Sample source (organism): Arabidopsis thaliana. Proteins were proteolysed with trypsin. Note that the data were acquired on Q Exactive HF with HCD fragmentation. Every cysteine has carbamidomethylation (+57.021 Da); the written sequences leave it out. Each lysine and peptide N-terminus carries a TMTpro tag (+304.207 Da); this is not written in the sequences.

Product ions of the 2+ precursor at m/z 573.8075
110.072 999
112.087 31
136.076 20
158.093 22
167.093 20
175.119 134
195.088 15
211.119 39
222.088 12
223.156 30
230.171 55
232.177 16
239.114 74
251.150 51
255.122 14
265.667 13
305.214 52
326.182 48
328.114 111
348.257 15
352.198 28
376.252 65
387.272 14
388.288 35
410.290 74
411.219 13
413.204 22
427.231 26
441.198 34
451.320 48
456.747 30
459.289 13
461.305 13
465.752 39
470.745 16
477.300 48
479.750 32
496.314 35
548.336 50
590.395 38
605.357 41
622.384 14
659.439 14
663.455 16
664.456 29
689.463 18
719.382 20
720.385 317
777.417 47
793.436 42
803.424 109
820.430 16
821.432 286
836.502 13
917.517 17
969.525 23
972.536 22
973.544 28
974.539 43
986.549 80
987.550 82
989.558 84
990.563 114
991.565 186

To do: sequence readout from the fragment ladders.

The precursor sits at m/z 573.8075 with charge 2+, so the neutral mass is 1145.600 Da.

The b-ion series, read from the N-terminus, with a start of 1.007 (one proton):
b1 376.252: +375.245 = A with the terminal +304.21
b2 477.300: +101.048 = T
b3 548.336: +71.036 = A
b4 605.357: +57.021 = G
b5 720.385: +115.028 = D
b6 821.432: +101.047 = T
(MH+ - H2O) less the final b ion: 307.17 = residues not identified by this step

From these steps alone: ATAGDT<307.17>.

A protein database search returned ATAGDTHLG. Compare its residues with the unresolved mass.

HLG accounts for the 307.17 gap (calc. 307.164).
The whole peptide comes to 1145.600 Da, against 1145.600 measured.

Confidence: 99%
Marked peaks:
110.072 → Imm-H
720.385 → b5
821.432 → b6
803.424 → b6-H2O
239.114 → int(TH)
376.252 → b1
305.214 → whole tag
251.150 → int(HL)
548.336 → b3
477.300 → b2
326.182 → y3
793.436 → a6
605.357 → b4
211.119 → int(TH-CO)
479.750 → b7^2
223.156 → int(HL-CO)
352.198 → int(THL)
427.231 → y4
470.745 → b7-H2O^2
348.257 → a1
459.289 → b2-H2O